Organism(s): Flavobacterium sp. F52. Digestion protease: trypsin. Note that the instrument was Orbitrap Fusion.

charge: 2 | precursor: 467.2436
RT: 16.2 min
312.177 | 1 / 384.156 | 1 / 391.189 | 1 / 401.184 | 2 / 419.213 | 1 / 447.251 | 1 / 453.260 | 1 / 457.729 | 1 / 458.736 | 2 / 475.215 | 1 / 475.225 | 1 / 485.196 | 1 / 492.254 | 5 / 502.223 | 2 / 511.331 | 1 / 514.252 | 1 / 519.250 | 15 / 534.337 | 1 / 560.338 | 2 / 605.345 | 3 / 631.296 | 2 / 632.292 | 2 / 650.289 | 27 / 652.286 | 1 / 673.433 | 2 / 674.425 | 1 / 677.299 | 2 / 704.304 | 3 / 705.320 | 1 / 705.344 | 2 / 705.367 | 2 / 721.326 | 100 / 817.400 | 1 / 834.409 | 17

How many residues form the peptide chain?
8 residues long.

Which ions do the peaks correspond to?
401.184: y3-17, 458.736: prec-17(2+), 502.223: y4-17, 519.250: y4, 632.292: y5-18, 650.289: y5, 704.304: y6-17, 721.326: y6, 817.400: y7-17, 834.409: y7

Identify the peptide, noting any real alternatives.
1) VLAMTNER, 99%

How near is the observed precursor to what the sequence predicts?
Expected m/z 467.2448; deviation -2.5 ppm.